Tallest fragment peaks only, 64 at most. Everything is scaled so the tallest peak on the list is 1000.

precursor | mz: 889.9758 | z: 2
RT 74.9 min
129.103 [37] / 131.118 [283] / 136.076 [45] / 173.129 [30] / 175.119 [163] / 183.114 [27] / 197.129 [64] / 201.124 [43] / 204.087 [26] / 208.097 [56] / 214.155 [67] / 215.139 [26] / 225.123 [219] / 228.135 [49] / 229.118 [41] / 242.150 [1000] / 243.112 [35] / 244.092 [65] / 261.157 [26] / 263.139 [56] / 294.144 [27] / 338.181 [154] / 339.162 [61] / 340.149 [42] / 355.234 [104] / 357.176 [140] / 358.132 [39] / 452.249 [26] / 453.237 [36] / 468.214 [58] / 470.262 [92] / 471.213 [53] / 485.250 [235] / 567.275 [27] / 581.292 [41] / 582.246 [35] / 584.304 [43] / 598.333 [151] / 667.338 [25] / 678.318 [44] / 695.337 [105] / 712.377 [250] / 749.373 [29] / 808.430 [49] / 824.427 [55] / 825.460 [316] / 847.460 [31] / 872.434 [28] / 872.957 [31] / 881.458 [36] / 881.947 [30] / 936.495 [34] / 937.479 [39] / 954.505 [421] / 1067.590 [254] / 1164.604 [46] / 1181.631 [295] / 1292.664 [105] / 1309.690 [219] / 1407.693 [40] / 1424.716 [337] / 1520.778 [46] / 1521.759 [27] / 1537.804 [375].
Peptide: LQLDQNLELNLFYR [confident, 99%]
Modified residues: none | Formula: C81H127N21O24 | Monoisotopic mass: 1777.9363 Da | Precursor mass error: +0.4 ppm | Explained intensity: 61% | Cleavages seen: 8 of 13 | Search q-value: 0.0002 | Organism: Psylliodes chrysocephalus | Measured neutral mass: 1777.937 Da | Order not fixed by the main ion series: L1-Q2, Q5-L9
Explained peaks: 136.076 -> immonium Y | 175.119 -> y1 | 201.124 -> int. LD-CO | 214.155 -> a2 | 225.123 -> b2-NH3 | 228.135 -> int. NL | 229.118 -> int. LD | 242.150 -> b2 | 244.092 -> int. DQ | 338.181 -> y2 | 355.234 -> b3 | 357.176 -> int. QLD | 452.249 -> b4-H2O | 453.237 -> b4-NH3 | 470.262 -> b4 | 485.250 -> y3 | 581.292 -> b5-NH3 | 598.333 -> y4 | 695.337 -> b6-NH3 | 712.377 -> y5 | 824.427 -> y13-H2O++ | 881.458 -> precursor-NH3++ | 1292.664 -> y10-NH3 | 1309.690 -> y10 | 1407.693 -> y11-NH3 | 1424.716 -> y11 | 1520.778 -> y12-NH3 | 1537.804 -> y12

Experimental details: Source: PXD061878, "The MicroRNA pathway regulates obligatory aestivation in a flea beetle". The sample analysed here came from Psylliodes chrysocephalus. The sample: material: whole body, adult females (pool of 4). Digestion enzyme: trypsin. Setup: Q Exactive, HCD.